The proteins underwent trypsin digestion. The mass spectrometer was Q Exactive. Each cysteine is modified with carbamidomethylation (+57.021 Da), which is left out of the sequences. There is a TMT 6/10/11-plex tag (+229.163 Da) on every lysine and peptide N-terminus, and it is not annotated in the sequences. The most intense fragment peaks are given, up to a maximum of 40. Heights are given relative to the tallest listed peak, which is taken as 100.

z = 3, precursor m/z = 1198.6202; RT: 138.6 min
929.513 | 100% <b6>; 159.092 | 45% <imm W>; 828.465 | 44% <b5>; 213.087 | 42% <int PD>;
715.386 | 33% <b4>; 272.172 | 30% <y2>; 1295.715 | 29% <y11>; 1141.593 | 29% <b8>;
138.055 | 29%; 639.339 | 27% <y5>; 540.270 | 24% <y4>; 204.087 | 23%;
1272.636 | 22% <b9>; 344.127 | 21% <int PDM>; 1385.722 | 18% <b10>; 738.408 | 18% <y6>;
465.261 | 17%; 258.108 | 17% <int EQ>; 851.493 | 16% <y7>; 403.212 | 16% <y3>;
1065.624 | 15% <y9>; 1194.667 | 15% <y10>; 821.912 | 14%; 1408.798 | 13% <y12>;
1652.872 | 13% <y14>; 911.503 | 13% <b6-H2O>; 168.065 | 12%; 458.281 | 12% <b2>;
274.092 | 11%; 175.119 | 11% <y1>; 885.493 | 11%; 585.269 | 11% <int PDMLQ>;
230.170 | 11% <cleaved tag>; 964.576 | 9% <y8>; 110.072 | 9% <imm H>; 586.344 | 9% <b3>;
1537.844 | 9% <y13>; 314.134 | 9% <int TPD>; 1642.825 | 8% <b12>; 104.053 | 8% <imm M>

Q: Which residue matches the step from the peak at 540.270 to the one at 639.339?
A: The difference is 99.069, which corresponds to valine (V), residue mass 99.068.

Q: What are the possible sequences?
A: VEQELTPDMLQEWLDELTETLLVVHMPR 99%

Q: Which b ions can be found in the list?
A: b2, b3, b4, b5, b6, b8, b9, b10 and b12.

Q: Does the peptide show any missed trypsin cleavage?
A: None.

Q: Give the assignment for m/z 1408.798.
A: The ion y12 accounts for m/z 1408.798: the last 12 residues (LTETLLVVHMPR), charge 1+.